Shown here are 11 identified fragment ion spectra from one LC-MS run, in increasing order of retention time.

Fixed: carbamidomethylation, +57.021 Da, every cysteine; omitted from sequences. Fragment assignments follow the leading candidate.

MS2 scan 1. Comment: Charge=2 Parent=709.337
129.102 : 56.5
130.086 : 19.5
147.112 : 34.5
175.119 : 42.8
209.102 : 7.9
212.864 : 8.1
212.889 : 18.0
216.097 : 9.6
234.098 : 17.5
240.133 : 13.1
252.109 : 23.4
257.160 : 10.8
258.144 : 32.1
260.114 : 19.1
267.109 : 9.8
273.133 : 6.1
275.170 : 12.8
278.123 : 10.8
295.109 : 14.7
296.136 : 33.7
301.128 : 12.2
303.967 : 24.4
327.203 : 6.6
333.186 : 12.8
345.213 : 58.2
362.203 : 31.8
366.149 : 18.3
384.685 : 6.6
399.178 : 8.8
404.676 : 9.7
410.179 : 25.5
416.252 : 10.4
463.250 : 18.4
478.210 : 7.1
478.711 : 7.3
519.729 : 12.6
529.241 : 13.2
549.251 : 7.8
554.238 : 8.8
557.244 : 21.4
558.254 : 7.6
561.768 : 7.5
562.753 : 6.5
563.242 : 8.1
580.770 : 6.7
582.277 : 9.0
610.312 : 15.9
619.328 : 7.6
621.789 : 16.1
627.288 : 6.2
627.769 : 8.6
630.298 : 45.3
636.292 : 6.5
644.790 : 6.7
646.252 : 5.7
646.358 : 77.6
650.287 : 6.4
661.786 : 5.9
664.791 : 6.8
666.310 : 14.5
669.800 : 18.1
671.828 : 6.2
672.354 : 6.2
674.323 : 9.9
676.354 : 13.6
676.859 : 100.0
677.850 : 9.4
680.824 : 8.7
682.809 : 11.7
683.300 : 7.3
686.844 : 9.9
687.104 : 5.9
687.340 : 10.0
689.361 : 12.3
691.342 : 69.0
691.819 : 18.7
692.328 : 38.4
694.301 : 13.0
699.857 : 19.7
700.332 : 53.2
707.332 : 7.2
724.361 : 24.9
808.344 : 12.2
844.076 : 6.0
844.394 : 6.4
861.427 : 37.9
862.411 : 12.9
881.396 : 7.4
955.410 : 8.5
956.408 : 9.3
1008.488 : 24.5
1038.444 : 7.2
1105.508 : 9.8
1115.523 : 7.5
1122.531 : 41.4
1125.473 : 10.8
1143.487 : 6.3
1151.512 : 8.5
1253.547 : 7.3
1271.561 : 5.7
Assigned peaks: 147.11: y1, 275.17: y2, 362.20: y3, 463.25: y4, 610.31: y5, 724.36: y6, 861.43: y7, 1008.49: y8, 1122.53: y9, 561.77: y9++, 630.30: y10++, 680.82: y11++, 296.14: b3, 410.18: b4, 557.24: b5, 694.30: b6, 808.34: b7, 404.68: b7++, 955.41: b8, 478.21: b8++, 1143.49: b10, 1271.56: b11, 129.10: y1-H2O, 130.09: y1-NH3, 257.16: y2-H2O, 258.14: y2-NH3, 707.33: y6-NH3, 844.39: y7-NH3, 1105.51: y9-NH3, 621.79: y10-NH3++, 671.83: y11-H2O++, 278.12: b3-H2O, 1038.44: b9-H2O, 519.73: b9-H2O++, 1125.47: b10-H2O, 563.24: b10-H2O++, 1253.55: b11-H2O, 627.77: b11-NH3++, 666.31: a6, 700.33: precursor-H2O++, 399.18: internal HNF, 478.71: b8++ 13C, 956.41: b8 13C
Candidate sequences:
1. GTHNFHNFTSQK - 0.99
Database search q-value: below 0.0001
Taxon: Homo sapiens
Stretches of unproven order: none

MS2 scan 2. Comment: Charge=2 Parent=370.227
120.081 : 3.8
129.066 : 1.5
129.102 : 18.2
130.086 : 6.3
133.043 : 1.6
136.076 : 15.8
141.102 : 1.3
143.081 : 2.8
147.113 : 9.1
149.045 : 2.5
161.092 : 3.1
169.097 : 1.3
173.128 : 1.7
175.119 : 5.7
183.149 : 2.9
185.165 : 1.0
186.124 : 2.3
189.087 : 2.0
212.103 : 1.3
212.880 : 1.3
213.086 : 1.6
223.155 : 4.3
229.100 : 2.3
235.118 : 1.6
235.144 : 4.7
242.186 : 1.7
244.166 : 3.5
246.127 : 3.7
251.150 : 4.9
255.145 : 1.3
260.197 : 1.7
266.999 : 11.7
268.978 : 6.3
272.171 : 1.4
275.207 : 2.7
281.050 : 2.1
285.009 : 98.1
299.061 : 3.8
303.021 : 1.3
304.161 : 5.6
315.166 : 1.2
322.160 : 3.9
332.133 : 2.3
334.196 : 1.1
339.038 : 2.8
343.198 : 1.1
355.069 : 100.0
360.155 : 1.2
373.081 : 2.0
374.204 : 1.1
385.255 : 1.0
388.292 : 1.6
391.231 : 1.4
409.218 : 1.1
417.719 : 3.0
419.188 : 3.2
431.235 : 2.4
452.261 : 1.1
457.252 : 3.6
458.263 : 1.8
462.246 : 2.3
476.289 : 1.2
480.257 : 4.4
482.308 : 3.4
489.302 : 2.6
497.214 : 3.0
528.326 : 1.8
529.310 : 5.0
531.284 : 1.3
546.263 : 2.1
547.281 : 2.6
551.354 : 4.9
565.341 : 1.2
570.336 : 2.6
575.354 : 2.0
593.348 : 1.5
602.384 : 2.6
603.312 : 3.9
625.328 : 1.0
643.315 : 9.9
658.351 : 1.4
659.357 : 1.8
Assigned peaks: 147.11: y1, 260.20: y2, 489.30: y5, 602.38: y6, 251.15: b2, 480.26: b5, 129.10: y1-H2O, 130.09: y1-NH3, 242.19: y2-H2O, 462.25: b5-H2O, 223.16: a2, 452.26: a5
Candidate sequences:
1. HLGATIK - 0.90
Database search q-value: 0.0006
Taxon: Homo sapiens
Stretches of unproven order: G3-T5

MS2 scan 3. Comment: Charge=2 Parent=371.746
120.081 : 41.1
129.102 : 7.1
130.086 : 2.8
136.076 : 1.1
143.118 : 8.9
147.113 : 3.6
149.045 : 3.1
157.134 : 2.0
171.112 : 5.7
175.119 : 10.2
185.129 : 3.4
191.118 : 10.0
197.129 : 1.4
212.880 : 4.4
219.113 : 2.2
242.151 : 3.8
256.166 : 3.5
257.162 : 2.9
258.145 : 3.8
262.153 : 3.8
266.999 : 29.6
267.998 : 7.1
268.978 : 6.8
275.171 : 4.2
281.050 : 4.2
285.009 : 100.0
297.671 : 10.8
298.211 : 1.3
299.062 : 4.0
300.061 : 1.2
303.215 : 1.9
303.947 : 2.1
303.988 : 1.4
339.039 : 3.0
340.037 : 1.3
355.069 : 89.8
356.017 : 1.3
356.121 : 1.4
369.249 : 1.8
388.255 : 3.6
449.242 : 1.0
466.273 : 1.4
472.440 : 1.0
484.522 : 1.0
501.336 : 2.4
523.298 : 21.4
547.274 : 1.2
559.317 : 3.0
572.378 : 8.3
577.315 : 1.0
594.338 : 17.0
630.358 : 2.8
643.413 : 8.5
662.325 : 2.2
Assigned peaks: 147.11: y1, 275.17: y2, 388.26: y3, 501.34: y4, 572.38: y5, 643.41: y6, 171.11: b2, 242.15: b3, 129.10: y1-H2O, 130.09: y1-NH3, 257.16: y2-H2O, 258.15: y2-NH3, 143.12: a2
Candidate sequences:
1. VAALIQK - 0.90
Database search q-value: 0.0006
Stretches of unproven order: none

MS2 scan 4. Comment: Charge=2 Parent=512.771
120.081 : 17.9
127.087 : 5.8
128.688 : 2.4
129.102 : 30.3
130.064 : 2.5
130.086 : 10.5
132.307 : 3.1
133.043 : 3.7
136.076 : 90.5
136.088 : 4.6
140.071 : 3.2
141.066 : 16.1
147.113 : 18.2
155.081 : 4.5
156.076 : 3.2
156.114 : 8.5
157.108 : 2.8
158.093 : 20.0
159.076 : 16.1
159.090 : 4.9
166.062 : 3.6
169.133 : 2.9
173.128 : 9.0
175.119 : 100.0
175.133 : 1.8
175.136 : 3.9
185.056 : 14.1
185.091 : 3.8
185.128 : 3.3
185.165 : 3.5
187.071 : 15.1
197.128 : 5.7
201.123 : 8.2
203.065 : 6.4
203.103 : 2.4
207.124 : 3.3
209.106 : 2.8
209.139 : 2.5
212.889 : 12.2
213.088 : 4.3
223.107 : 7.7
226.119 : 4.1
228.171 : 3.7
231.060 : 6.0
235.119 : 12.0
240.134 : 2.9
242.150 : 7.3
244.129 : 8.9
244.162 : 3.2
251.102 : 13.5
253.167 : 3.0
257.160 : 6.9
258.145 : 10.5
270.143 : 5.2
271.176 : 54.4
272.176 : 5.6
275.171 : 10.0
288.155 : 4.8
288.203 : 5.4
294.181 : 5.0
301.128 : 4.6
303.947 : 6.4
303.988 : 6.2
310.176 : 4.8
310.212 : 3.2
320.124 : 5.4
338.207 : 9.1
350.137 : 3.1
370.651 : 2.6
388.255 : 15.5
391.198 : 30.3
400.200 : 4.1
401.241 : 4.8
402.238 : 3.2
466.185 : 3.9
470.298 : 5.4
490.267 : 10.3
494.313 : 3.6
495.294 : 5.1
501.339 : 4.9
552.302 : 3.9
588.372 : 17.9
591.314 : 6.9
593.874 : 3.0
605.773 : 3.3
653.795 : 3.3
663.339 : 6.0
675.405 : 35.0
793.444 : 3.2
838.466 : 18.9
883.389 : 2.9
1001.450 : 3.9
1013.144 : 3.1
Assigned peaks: 147.11: y1, 275.17: y2, 388.26: y3, 501.34: y4, 588.37: y5, 675.41: y6, 338.21: y6++, 838.47: y7, 187.07: b2, 350.14: b3, 129.10: y1-H2O, 130.09: y1-NH3, 257.16: y2-H2O, 258.15: y2-NH3, 159.08: a2, 270.14: internal SSI-H2O, 288.16: internal SSI, 401.24: internal SSIL, 136.08: imm Y
Candidate sequences:
1. ADYSSILQK - 0.99
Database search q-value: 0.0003
Taxon: Homo sapiens
Stretches of unproven order: A1-D2

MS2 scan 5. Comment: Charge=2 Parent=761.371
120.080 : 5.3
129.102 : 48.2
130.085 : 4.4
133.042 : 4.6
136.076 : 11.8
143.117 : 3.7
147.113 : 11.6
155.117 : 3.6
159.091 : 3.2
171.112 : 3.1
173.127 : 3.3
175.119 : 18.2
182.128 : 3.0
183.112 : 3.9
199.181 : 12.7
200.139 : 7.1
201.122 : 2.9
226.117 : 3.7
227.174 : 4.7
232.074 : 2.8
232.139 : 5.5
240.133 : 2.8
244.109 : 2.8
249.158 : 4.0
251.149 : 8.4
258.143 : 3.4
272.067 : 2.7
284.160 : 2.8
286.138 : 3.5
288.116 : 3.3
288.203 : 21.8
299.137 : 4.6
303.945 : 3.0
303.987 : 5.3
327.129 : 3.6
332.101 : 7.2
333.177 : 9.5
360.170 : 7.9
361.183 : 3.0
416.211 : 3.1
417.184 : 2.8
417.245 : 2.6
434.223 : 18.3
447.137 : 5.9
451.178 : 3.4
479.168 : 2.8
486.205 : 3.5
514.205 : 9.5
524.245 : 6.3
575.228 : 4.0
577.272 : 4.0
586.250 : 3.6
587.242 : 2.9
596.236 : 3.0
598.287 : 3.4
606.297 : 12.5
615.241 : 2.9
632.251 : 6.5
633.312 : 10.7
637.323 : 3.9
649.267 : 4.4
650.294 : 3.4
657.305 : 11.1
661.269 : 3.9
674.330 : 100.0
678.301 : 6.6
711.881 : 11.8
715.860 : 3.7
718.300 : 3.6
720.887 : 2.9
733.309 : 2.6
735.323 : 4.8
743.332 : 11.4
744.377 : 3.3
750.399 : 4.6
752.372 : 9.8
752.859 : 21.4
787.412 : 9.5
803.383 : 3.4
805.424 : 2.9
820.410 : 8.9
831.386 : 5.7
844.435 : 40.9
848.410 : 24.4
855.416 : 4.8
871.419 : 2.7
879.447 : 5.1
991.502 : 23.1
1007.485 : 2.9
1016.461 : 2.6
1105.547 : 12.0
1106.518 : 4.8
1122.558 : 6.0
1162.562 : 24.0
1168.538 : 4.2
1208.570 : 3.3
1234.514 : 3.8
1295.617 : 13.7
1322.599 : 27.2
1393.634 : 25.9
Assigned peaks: 175.12: y1, 288.20: y2, 417.25: y3, 577.27: y4, 674.33: y5, 787.41: y6, 844.44: y7, 991.50: y8, 1105.55: y9, 1162.56: y10, 1322.60: y11, 1393.63: y12, 200.14: b2, 360.17: b3, 678.30: b6, 735.32: b7, 848.41: b8, 657.31: y5-NH3, 182.13: b2-H2O, 183.11: b2-NH3, 514.21: b5-NH3, 661.27: b6-NH3, 718.30: b7-NH3, 831.39: b8-NH3, 820.41: a8, 752.37: precursor-H2O++, 752.86: precursor-NH3++, 143.12: internal GI-CO, 171.11: internal GI, 232.07: internal AC, 332.10: internal CGN, 479.17: internal CGNF, 120.08: imm F, 133.04: imm C(cam)
Candidate sequences:
1. KACGNFGIPCELR - 0.99
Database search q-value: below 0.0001
Taxon: Homo sapiens
Stretches of unproven order: none

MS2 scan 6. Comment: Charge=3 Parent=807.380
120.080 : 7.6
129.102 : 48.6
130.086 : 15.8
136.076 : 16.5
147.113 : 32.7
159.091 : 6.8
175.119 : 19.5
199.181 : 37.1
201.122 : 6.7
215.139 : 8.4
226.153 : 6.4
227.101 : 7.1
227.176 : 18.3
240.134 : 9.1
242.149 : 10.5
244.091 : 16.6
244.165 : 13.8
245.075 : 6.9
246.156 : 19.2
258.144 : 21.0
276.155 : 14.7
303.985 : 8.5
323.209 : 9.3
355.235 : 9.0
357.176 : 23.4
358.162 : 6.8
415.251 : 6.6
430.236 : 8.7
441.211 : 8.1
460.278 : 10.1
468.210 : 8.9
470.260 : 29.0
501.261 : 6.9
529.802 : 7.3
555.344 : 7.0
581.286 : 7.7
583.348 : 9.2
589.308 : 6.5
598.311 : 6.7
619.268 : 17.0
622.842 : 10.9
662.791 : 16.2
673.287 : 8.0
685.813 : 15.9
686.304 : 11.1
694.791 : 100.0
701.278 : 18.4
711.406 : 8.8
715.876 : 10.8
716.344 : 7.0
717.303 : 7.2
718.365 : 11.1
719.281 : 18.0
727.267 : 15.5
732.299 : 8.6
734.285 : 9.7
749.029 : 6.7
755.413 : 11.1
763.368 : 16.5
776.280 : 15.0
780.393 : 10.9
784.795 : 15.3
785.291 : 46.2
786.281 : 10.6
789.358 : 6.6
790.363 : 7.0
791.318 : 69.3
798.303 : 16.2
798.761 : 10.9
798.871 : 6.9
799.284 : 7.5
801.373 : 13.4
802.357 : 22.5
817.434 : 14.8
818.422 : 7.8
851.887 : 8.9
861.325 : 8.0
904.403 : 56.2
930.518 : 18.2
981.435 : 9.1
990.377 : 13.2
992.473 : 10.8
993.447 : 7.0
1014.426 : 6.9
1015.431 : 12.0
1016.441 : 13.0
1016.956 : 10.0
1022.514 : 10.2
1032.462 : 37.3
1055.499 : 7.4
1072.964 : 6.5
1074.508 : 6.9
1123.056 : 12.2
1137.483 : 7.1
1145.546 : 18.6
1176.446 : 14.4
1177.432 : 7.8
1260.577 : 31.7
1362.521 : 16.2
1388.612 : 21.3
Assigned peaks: 147.11: y1, 276.16: y2, 460.28: y4, 589.31: y5, 718.37: y6, 817.43: y7, 930.52: y8, 529.80: y9++, 622.84: y11++, 715.88: y13++, 780.39: y14++, 732.30: b6, 861.33: b7, 990.38: b8, 1176.45: b10, 1362.52: b12, 802.36: b14++, 851.89: b15++, 1016.44: b18++, 129.10: y1-H2O, 130.09: y1-NH3, 258.14: y2-H2O, 993.45: y18-H2O++, 801.37: precursor-H2O+++, 244.09: internal GEG, 358.16: internal VEE
Candidate sequences:
1. MREEGEEEGEGEKLVEEALEK - 0.99
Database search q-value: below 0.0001
Taxon: Homo sapiens
Stretches of unproven order: M1-E6, G9-E10, G11-E12

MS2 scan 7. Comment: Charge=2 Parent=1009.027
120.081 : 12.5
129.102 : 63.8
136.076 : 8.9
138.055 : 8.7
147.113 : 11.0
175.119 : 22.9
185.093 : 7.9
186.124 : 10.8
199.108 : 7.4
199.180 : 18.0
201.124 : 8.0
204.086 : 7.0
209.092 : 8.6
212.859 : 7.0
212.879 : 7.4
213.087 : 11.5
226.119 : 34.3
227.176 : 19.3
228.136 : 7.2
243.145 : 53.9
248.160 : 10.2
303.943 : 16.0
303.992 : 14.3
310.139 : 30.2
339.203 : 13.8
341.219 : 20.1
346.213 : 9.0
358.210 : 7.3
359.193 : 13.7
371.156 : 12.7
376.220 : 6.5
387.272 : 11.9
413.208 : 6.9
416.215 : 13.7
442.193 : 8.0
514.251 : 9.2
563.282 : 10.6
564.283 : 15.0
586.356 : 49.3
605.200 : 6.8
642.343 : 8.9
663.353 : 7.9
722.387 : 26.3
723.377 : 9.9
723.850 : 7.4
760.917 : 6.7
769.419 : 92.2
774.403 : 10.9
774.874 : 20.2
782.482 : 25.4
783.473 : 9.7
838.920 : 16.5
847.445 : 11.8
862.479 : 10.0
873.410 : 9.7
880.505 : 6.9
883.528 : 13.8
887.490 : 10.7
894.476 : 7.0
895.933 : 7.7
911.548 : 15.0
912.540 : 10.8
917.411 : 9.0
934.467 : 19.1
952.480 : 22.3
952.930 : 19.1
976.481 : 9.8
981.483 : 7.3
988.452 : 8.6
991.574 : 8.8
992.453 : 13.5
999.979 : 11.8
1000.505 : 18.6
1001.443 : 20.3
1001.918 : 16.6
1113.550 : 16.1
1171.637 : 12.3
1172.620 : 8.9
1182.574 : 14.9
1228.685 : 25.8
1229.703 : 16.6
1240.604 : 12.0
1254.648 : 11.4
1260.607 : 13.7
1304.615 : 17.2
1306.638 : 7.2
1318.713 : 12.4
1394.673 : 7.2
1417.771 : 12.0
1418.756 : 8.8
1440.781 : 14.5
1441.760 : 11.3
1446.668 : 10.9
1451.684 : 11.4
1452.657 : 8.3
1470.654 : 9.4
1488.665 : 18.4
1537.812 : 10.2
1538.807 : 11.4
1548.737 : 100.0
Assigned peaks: 175.12: y1, 387.27: y3, 722.39: y6, 934.47: y8, 1182.57: y10, 1394.67: y12, 1451.68: y13, 1548.74: y14, 774.87: y14++, 838.92: y15++, 895.93: y16++, 952.48: y17++, 227.18: b2, 341.22: b3, 199.18: a2, 1000.51: precursor-NH3++, 371.16: internal GPDT, 120.08: imm F, 136.08: imm Y
Candidate sequences:
1. LINKPGPDTFPDYGDVLR - 0.99
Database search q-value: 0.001
Taxon: Homo sapiens
Stretches of unproven order: P7-D8, T9-F10, P11-D12, Y13-D15, V16-L17

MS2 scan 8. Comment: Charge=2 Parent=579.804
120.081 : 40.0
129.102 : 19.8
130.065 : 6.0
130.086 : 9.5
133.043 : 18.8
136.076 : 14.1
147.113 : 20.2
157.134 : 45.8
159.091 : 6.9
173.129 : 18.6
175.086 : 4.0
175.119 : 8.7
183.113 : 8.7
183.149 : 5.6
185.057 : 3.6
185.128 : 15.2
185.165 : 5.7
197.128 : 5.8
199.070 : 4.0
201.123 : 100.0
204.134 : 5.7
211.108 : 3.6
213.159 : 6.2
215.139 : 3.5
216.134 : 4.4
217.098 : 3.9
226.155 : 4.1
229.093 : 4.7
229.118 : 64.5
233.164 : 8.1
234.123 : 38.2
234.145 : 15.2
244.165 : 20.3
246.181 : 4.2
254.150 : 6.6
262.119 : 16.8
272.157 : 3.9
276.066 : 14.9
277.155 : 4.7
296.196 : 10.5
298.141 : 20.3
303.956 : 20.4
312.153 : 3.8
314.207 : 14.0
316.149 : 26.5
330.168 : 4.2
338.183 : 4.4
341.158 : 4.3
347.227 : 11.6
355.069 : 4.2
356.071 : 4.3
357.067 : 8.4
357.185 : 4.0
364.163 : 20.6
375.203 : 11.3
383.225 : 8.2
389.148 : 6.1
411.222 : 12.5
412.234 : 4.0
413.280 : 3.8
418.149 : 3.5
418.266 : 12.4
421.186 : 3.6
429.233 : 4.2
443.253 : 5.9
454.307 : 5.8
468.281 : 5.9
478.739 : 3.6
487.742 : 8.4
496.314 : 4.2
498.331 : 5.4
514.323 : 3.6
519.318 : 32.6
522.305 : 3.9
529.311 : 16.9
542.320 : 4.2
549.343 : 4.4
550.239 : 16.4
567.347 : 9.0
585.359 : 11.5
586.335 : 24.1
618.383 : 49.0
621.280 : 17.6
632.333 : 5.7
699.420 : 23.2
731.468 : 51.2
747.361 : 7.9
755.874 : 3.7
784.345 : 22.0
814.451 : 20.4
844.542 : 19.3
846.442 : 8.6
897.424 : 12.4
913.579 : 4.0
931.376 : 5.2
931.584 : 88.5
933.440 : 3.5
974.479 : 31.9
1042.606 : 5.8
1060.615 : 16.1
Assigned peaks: 147.11: y1, 246.18: y2, 529.31: y4, 586.34: y5, 699.42: y6, 814.45: y7, 974.48: y8, 487.74: y8++, 185.13: b2, 129.10: y1-H2O, 130.09: y1-NH3, 478.74: y8-H2O++, 157.13: a2, 133.04: imm C(cam), 159.09: imm W
Candidate sequences:
1. ALCDLGPWVK - 0.99
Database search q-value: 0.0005
Taxon: Homo sapiens
Stretches of unproven order: A1-L2, P7-W8
Probable co-eluting peptide: NFLYAWCGK [z=2] - 204.13: y2, 262.12: b2, 364.16: y3, 375.20: b3, 621.28: y5, 784.35: y6, 897.42: y7

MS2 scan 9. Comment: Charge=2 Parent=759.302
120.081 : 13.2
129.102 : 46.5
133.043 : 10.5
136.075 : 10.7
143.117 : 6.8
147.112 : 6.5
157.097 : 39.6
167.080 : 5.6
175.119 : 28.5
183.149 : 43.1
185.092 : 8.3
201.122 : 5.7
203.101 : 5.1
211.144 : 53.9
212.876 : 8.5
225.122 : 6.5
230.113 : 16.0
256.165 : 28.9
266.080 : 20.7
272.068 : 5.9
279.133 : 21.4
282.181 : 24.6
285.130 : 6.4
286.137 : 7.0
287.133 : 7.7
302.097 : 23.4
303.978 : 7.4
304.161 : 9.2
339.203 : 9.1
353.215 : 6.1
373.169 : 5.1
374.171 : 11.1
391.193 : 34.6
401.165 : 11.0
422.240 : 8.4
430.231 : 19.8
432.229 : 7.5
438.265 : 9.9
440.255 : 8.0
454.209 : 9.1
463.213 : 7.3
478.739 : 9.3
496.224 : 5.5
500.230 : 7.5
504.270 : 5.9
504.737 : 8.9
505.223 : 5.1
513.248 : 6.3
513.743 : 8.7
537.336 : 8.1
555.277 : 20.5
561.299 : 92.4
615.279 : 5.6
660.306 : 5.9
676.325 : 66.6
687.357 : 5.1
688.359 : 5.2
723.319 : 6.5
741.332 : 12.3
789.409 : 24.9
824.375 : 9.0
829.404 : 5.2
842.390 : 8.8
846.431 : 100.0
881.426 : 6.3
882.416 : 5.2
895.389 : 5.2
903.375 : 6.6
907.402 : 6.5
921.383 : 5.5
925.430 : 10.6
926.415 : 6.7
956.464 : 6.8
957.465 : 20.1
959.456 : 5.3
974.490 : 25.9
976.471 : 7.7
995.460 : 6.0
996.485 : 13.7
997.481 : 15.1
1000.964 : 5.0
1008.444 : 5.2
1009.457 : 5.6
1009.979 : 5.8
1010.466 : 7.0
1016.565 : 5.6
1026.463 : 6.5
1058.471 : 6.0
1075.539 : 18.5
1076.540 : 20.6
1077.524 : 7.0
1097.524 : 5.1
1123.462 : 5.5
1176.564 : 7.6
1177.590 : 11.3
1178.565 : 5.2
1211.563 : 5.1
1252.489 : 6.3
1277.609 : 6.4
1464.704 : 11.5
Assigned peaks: 266.08: y2, 285.13: b2, 513.25: b4, 660.31: b5, 921.38: b7, 1123.46: b9, 1252.49: b10, 903.38: b7-H2O, 120.08: imm F, 133.04: imm C(cam)
Candidate sequences:
1. HFIDFCTMAECS - 0.90
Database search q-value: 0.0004
Taxon: Homo sapiens
Stretches of unproven order: H1-F2, I3-D4, C6-T7, M8-A9, C11-S12

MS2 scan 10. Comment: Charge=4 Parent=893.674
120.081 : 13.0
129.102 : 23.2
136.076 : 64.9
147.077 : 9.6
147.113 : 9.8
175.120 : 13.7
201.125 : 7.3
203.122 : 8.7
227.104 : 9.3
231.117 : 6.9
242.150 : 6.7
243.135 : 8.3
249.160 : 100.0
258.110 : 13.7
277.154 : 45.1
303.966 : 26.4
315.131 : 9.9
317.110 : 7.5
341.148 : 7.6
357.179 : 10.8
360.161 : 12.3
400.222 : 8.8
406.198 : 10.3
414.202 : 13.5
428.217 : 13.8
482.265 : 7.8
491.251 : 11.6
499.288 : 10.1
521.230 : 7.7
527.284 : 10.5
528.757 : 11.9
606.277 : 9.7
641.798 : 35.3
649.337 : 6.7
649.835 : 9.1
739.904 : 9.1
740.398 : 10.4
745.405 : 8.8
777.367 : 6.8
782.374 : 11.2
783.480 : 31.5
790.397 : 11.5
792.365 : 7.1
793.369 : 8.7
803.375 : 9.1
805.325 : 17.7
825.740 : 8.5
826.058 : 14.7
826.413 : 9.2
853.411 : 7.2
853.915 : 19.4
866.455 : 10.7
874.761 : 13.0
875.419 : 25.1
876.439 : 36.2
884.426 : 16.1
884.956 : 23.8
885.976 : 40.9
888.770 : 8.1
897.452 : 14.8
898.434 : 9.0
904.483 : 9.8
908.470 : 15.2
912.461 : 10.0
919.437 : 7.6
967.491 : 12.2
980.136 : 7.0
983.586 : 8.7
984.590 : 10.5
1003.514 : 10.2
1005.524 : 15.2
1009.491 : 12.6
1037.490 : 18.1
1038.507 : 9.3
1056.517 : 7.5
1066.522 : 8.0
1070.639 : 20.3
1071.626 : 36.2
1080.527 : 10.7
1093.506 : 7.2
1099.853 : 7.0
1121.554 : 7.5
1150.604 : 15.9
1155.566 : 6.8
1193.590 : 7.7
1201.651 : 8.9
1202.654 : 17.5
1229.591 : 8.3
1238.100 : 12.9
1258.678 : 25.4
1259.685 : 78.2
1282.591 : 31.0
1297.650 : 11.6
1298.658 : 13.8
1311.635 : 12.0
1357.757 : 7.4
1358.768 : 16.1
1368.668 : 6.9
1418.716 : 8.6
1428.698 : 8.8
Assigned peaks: 147.08: y1, 491.25: y4, 606.28: y5, 790.40: y7, 919.44: y8, 528.76: y9++, 1282.59: y11, 641.80: y11++, 897.45: y16++, 1009.49: y18++, 1238.10: y22++, 825.74: y22+++, 1311.64: y23++, 874.76: y23+++, 912.46: y24+++, 277.15: b2, 406.20: b3, 521.23: b4, 258.11: y2-H2O, 1121.55: y20-NH3++, 1229.59: y22-NH3++, 249.16: a2, 317.11: internal DNS, 120.08: imm F, 136.08: imm Y
Candidate sequences:
1. YLEDNSDLFSEQLSHPMVAIPEHEALDSKEQ - 0.99
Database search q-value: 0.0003
Taxon: Homo sapiens
Stretches of unproven order: Y1-L2, N5-D7, S10-L13, S14-H15, P16-I20, P21-E22, A25-L26, S28-E30

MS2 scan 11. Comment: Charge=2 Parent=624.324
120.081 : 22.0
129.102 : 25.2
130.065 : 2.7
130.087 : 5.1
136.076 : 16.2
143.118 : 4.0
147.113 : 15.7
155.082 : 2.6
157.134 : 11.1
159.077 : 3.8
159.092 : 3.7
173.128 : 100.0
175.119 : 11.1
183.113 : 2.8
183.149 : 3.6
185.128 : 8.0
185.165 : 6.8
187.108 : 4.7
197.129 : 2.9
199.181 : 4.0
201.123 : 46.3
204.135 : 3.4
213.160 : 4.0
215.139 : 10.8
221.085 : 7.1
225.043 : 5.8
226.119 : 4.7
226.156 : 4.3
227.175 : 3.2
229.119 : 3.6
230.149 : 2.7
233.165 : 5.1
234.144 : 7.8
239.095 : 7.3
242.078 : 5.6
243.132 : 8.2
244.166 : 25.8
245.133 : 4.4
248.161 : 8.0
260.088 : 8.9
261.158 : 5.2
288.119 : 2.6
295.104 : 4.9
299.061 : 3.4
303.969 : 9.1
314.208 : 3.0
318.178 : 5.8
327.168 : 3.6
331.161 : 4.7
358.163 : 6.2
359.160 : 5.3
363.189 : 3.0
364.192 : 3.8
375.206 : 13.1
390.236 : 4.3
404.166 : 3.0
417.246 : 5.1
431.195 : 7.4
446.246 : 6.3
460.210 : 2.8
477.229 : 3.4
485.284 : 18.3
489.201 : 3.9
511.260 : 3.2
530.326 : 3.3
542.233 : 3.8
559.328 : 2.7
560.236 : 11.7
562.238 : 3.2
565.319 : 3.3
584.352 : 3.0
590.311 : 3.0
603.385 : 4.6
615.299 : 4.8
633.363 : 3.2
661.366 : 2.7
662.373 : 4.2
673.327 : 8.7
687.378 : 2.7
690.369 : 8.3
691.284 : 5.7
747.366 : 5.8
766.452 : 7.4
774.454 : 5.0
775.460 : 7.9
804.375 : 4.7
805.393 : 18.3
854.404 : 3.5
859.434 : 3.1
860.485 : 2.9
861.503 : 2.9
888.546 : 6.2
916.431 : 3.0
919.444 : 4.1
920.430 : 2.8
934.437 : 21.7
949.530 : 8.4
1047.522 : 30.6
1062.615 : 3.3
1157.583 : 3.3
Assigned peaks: 147.11: y1, 244.17: y2, 375.21: y3, 446.25: y4, 559.33: y5, 690.37: y6, 805.39: y7, 934.44: y8, 1047.52: y9, 201.12: b2, 314.21: b3, 129.10: y1-H2O, 130.09: y1-NH3, 226.16: y2-H2O, 916.43: y8-H2O, 183.11: b2-H2O, 173.13: a2, 358.16: internal IED, 431.20: internal DMLA, 489.20: internal IEDM
Candidate sequences:
1. TVIEDMLAMPK - 0.99
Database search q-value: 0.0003
Taxon: Homo sapiens
Stretches of unproven order: T1-V2
Probable co-eluting peptide: GSDVIIMLVGNK [z=2] - 260.09: b3, 261.16: y2, 318.18: y3, 417.25: y4, 530.33: y5, 661.37: y6, 774.45: y7

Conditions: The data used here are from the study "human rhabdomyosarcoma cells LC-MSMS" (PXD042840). Sample origin: Homo sapiens. Cells lysed in 8 M urea, reduced, alkylated with iodoacetamide, trypsin digested, C18 desalted; nanoLC on C18 column, Q Exactive HF-X, positive DDA top 40 HCD, m/z 350-1500, label-free. Experimental condition: strain: RD cell line; EV-A71 strain H; material: cells; medium: DMEM with 2% FBS; treatment: EV-A71 infection + Pien Tze Huang; dose: 20 µg/mL Pien Tze Huang; MOI 0.01; time: 24 h. Digestion enzyme: trypsin. Ion dissociation was performed by HCD.